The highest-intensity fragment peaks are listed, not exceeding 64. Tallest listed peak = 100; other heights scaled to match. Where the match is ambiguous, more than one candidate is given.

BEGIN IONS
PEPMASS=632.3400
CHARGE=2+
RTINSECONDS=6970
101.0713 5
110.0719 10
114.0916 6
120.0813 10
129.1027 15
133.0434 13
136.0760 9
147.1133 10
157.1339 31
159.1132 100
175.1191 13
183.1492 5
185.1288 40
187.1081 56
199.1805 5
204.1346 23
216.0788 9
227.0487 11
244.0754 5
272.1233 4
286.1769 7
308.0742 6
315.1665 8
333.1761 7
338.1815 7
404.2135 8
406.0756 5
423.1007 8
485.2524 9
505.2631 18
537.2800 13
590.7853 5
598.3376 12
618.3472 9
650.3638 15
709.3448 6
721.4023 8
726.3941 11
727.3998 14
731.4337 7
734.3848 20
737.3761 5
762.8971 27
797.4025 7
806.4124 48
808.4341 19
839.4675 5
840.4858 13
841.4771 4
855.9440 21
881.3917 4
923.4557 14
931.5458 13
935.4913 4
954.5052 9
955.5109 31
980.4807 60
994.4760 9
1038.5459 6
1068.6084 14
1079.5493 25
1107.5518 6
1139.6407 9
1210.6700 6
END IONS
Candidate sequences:
- ALVGDSALFNTR: confident
Calculated monoisotopic mass: 1262.6619 Da | Backbone bonds with an ion: 8 of 11 | Precursor neutral mass: 1262.665 Da | Specificity: one end was not made by the enzyme | Stretches of unproven order: A1-L2, F9-T11
Fragment annotation: [(175.12, "y1"), (537.28, "y4"), (650.36, "y5"), (721.40, "y6"), (808.43, "y7"), (923.46, "y8"), (980.48, "y9"), (1079.55, "y10"), (185.13, "b2"), (727.40, "b8"), (157.13, "a2"), (272.12, "int VGD"), (120.08, "imm F")]

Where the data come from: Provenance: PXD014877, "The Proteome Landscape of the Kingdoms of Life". Experimental condition: organism: Gallus gallus; fraction: high-pH fraction 7. The proteins were cleaved with trypsin. Acquisition: HCD on Q Exactive.